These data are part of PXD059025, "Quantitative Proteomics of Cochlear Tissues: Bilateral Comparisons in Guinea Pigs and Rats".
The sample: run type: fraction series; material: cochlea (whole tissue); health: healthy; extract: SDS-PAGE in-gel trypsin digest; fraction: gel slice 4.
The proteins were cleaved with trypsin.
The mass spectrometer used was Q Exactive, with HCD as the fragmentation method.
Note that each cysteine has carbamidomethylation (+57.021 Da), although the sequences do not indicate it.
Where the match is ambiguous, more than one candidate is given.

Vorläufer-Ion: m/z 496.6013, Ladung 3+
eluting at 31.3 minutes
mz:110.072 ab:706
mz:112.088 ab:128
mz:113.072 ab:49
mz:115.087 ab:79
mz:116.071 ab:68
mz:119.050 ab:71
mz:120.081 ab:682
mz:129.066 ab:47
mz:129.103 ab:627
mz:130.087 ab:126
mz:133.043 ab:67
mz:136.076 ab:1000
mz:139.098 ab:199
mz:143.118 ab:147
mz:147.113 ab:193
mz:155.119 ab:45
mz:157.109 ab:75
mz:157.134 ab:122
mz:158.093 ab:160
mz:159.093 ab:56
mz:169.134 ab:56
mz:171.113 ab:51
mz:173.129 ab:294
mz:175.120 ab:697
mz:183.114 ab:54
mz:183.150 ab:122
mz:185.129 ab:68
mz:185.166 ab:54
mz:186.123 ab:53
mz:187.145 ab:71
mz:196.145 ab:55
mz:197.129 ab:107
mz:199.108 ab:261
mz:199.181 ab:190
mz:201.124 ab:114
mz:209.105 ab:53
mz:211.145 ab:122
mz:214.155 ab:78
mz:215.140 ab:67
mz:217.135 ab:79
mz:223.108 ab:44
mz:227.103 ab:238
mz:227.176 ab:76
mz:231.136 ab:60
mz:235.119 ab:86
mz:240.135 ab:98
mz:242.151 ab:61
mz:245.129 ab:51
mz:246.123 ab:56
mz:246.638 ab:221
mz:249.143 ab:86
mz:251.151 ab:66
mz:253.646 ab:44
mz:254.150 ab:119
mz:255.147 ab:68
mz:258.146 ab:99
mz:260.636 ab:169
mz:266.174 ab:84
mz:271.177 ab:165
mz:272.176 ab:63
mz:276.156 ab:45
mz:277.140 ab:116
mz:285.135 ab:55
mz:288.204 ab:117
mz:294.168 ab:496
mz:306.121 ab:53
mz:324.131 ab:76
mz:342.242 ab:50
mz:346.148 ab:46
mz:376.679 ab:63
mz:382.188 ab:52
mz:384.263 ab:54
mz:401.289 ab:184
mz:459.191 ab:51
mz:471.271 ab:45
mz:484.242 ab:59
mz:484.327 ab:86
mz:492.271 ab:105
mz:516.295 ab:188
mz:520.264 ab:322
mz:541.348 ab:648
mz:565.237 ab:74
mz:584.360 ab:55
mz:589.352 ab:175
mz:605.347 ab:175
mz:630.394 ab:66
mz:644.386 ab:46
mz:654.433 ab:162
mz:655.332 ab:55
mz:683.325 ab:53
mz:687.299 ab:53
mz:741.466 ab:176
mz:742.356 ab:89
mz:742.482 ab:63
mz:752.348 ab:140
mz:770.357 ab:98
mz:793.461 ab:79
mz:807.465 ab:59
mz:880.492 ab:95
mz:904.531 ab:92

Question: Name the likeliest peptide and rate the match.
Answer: RHPEYSIGM(ox)LLR (confidence 99%)

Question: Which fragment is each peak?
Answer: 175.120 -> y1; 288.204 -> y2; 401.289 -> y3; 605.347 -> y5; 294.168 -> b2; 520.264 -> b4; 260.636 -> b4++; 683.325 -> b5; 770.357 -> b6; 157.109 -> y1-H2O; 158.093 -> y1-NH3; 271.177 -> y2-NH3; 384.263 -> y3-NH3; 484.327 -> y4-CH4SO; 541.348 -> y5-CH4SO; 654.433 -> y6-CH4SO; 741.466 -> y7-CH4SO; 904.531 -> y8-CH4SO; 276.156 -> b2-H2O; 277.140 -> b2-NH3; 752.348 -> b6-H2O; 376.679 -> b6-H2O++; 266.174 -> a2; 492.271 -> a4; 655.332 -> a5; 240.135 -> int(SIG-H2O); 258.146 -> int(SIG); 110.072 -> immonium H; 112.088 -> immonium R-NH3; 136.076 -> immonium Y

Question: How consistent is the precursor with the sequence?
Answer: Calculation gives m/z 496.5978, hence an error of +7.1 ppm.